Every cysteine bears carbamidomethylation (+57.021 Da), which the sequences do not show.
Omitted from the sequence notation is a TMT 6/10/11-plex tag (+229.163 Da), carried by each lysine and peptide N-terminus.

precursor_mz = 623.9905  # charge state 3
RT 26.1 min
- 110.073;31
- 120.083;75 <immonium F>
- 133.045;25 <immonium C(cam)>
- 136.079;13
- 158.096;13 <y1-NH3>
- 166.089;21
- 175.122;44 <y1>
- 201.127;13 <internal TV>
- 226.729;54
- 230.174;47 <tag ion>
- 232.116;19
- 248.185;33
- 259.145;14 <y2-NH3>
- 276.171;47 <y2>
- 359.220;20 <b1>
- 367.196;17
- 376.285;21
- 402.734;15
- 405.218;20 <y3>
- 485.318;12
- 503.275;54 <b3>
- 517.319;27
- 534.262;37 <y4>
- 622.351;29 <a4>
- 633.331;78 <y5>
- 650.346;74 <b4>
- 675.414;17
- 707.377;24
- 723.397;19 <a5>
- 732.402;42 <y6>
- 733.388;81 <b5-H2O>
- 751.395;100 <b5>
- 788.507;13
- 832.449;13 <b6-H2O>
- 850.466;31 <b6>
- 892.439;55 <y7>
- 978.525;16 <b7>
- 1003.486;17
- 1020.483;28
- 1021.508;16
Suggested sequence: ESGFTVQCVVEETR (confidence 99%)
Modifications: only the fixed ones | Error: +19.0 ppm | Share of listed intensity explained: 71% | Bond coverage: 12 of 13 | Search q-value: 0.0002

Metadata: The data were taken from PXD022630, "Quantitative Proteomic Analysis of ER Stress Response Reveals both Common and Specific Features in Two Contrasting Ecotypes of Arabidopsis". The specimen is from Arabidopsis thaliana. Recorded for this sample: material: whole seedlings. Digested with trypsin. These are HCD spectra acquired on Q Exactive.